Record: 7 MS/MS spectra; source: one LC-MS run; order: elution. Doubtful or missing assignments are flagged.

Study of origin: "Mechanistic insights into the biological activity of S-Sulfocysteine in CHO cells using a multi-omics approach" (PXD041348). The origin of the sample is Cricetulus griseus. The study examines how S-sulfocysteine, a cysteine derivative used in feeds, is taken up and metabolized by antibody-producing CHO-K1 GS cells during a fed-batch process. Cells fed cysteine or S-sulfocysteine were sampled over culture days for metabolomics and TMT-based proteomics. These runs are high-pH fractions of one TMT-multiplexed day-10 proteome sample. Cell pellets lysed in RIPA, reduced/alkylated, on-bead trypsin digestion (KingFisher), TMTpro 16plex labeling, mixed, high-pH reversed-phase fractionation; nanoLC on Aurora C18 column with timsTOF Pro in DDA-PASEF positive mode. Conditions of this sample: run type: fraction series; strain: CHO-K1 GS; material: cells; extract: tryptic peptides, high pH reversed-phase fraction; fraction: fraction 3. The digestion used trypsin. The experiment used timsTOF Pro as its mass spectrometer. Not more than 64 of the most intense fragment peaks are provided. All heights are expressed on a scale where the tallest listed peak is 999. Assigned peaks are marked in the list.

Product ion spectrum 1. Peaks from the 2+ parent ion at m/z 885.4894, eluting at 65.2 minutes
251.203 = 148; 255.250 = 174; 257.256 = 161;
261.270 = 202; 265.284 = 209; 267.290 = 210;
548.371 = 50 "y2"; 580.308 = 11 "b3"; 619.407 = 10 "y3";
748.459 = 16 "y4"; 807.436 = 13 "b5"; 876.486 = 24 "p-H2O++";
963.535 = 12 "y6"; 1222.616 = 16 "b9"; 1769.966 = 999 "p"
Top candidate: [+304.2071]-SGMVQSQEAPK[+304.2071]
P(correct): 0.90
Alternatives: none
Mods: a TMTpro tag on the N-terminus and a TMTpro tag on K11 | Molecular formula: C63[13C]14H130N16[15N]4O24S | Matched intensity: 51%

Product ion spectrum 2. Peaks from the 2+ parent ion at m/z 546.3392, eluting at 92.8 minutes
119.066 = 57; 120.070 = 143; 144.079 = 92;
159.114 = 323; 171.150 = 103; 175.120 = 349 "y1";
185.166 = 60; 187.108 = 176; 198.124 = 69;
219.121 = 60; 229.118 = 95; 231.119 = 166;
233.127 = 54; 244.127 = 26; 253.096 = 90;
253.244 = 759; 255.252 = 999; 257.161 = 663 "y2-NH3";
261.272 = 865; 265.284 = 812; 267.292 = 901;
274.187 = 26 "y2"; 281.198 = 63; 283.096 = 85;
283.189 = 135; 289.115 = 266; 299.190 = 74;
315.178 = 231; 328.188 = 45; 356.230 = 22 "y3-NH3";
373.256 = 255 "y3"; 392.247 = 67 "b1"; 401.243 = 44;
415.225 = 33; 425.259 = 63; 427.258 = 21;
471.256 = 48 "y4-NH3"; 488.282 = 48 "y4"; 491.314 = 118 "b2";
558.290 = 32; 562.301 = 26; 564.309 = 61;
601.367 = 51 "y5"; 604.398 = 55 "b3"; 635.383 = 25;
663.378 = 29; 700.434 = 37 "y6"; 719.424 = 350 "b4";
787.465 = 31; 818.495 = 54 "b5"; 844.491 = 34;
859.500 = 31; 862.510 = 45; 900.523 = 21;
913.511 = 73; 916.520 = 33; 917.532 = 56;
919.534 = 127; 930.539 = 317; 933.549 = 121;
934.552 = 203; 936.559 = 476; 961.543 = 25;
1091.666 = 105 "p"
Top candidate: [+304.2071]-SVLDVVR
P(correct): 0.99
Alternatives: none
Mods: a TMTpro tag on the N-terminus | Molecular formula: C42[13C]7H87N11[15N]2O14 | Matched intensity: 21%

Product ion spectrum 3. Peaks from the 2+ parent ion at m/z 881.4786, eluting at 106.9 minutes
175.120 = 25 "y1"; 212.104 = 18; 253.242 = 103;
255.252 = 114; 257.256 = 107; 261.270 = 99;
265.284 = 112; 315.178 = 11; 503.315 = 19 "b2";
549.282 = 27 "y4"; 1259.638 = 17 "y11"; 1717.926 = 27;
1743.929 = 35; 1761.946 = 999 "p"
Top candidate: [+304.2071]-PTPNVSVVDLTC[+57.0215]R
P(correct): 0.90
Alternatives: none
Mods: a TMTpro tag on the N-terminus and carbamidomethylation on C12 | Molecular formula: C69[13C]7H129N19[15N]2O24S | Matched intensity: 63%

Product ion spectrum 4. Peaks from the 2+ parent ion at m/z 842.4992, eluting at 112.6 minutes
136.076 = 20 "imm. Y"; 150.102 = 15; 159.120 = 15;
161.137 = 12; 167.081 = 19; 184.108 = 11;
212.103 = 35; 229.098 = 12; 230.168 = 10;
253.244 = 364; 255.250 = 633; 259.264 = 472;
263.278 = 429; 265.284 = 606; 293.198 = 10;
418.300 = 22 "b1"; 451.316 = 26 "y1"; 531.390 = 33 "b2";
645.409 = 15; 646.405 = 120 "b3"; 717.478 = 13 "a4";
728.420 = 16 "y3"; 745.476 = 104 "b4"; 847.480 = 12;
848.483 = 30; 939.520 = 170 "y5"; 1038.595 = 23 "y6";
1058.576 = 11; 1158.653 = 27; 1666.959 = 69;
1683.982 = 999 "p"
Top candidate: [+304.2071]-LLDVPNNYK[+304.2071]
P(correct): 0.85
Alternatives: none
Mods: a TMTpro tag on the N-terminus and a TMTpro tag on K9 | Molecular formula: C65[13C]14H128N14[15N]4O21 | Matched intensity: 36%

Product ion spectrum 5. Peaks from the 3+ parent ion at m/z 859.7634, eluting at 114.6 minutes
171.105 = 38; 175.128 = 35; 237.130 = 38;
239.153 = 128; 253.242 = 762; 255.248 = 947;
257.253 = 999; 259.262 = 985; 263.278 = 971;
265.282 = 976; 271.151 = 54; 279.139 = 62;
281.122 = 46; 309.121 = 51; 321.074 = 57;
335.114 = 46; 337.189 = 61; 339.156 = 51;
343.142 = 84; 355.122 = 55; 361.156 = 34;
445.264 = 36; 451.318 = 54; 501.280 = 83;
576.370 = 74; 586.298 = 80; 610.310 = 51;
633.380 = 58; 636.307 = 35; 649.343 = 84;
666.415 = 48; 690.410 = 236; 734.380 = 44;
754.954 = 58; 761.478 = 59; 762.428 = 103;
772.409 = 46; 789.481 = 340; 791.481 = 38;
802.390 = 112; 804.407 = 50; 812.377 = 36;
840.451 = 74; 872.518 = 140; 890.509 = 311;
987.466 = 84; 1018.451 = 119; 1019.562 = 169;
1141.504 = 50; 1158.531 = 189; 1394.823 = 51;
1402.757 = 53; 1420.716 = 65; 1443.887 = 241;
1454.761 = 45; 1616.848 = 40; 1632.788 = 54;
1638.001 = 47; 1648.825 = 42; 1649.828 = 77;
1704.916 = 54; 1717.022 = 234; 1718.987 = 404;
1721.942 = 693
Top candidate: none found

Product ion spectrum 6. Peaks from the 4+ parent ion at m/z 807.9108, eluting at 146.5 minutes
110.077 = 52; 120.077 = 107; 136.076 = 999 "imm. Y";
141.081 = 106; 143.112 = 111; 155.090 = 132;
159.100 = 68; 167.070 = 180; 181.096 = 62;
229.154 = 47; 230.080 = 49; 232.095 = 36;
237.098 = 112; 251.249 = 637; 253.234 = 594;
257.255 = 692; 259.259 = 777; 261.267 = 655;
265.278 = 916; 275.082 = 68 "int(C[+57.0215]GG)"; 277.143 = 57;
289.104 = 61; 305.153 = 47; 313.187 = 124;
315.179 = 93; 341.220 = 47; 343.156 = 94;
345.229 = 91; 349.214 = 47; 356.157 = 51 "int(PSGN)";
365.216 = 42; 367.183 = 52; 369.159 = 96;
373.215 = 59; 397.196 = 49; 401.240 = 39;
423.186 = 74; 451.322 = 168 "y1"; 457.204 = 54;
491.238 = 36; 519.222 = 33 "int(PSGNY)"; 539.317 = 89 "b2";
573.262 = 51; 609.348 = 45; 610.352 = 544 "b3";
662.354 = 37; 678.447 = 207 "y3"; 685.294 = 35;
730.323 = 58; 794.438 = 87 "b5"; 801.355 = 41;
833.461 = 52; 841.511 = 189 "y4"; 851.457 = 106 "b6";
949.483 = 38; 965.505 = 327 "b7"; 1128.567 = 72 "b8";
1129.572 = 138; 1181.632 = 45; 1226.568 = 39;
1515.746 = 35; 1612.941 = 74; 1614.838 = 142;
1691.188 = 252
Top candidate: [+304.2071]-AYAPSGNYVAC[+57.0215]GGLDNIC[+57.0215]SIYNLK[+304.2071]
P(correct): 0.90
Alternatives: none
Mods: a TMTpro tag on the N-terminus, carbamidomethylation on C11, carbamidomethylation on C18 and a TMTpro tag on K24 | Molecular formula: C130[13C]14H224N32[15N]4O43S2 | Matched intensity: 28%

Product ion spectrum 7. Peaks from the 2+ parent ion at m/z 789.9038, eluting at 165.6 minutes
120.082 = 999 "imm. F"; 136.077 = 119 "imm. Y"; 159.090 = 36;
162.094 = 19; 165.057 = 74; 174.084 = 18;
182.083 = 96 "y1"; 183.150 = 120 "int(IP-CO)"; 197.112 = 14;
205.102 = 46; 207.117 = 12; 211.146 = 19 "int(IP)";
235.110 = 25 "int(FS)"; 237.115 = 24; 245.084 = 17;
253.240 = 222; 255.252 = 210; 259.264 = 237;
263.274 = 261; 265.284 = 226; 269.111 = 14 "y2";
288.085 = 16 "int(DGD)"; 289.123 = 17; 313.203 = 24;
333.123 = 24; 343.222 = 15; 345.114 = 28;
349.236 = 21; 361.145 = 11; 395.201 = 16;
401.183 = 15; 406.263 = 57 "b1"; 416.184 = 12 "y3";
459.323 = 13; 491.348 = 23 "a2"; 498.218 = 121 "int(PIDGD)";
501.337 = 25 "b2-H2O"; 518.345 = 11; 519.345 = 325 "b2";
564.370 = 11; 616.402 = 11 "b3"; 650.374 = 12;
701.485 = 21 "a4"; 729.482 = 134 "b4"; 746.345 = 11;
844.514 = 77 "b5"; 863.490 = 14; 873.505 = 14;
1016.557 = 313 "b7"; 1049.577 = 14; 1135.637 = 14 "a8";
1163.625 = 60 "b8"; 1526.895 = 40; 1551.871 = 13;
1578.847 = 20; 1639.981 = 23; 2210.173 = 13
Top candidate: [+304.2071]-TIPIDGDFFSY
P(correct): 0.99
Alternatives: none
Mods: a TMTpro tag on the N-terminus | Molecular formula: C69[13C]7H108N12[15N]2O22 | Matched intensity: 59%